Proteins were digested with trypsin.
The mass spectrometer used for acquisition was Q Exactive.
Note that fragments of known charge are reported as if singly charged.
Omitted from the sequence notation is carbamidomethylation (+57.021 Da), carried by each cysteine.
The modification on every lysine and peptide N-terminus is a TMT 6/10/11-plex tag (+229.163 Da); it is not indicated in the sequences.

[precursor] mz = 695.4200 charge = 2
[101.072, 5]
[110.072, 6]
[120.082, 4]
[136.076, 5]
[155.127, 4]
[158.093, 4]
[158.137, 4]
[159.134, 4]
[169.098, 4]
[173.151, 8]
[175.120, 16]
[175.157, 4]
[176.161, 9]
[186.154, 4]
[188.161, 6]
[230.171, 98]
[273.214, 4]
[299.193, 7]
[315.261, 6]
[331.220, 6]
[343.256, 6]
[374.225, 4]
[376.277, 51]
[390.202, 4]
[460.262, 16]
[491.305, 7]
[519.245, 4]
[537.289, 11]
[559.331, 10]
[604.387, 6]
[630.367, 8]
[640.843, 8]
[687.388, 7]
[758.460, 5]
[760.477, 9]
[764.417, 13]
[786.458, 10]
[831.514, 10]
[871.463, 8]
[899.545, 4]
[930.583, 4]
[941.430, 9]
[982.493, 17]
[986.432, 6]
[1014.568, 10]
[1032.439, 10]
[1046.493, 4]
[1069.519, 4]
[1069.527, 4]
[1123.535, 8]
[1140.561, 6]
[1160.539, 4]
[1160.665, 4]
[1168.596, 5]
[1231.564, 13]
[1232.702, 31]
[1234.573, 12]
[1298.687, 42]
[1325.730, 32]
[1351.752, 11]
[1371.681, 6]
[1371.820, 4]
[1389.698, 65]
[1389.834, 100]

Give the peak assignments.
- 376.277: y(1) +K
- 491.305: y(2) +D
- 604.387: y(3) +I
- 760.477: y(5) +GV
- 831.514: y(6) +A
- 930.583: y(7) +V
- 331.220: b(1) +T
- 460.262: b(2) +E
- 559.331: b(3) +V
- 630.367: b(4) +A
- 687.388: b(5) +G
- 786.458: b(6) +V
- 899.545: b(7) +I
- 1014.568: b(8) +D
- 758.460: a(6)
- 1389.834: precursor
- 230.171: tag ion

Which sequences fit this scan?
TEVAGVIDK
How sure: 99%